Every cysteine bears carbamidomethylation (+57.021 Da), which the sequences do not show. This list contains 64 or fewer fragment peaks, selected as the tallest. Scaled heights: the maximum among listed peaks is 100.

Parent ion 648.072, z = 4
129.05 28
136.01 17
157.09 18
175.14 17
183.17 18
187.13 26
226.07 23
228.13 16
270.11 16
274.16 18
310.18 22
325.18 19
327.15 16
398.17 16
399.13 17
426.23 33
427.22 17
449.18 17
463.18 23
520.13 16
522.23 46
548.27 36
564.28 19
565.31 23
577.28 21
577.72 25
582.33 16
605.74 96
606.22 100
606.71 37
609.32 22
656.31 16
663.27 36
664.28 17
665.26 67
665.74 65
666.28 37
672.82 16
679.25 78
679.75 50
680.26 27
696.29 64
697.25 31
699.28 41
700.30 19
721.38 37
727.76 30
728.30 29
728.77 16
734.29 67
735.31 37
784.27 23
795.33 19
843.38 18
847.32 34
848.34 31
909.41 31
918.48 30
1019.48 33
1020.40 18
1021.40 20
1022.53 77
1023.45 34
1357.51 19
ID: FREEHPELDGFPILNVSSPDYK
How sure: firm, 99%
Calculated mass: 2588.2547 Da
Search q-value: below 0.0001
Protein match: Nitrogenase iron-molybdenum cofactor biosynthesis protein NifE (nifEN, Q9KJL7)
Taxon: Trichodesmium erythraeum
Order not fixed by the main ion series: F1-H5, L8-D9, P19-D20, Y21-K22
Marked peaks: 606.22 (b10²⁺); 679.25 (b11²⁺); 1022.53 (y9); 696.29 (y6); 522.23 (y4); 699.28 (b5); 1023.45 (y9 M+1); 909.41 (y8); 697.25 (y6 M+1); 727.76 (b12²⁺); 129.05 (y1-H2O); 577.72 (b9²⁺); 784.27 (b13²⁺); 463.18 (b7²⁺); 310.18 (y2); 609.32 (y5); 1021.40 (b8-NH3); 795.33 (y7); 1357.51 (b11); 700.30 (b5 M+1); 399.13 (b6²⁺); 136.01 (imm Y); 398.17 (y7²⁺)

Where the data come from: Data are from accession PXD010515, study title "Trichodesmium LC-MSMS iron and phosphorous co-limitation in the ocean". The material is from Trichodesmium erythraeum IMS101. Sample conditions: strain: IMS101. Peptides were produced with trypsin as the protease. Acquired on Orbitrap Fusion. Fragment tolerance: 0.5 m/z.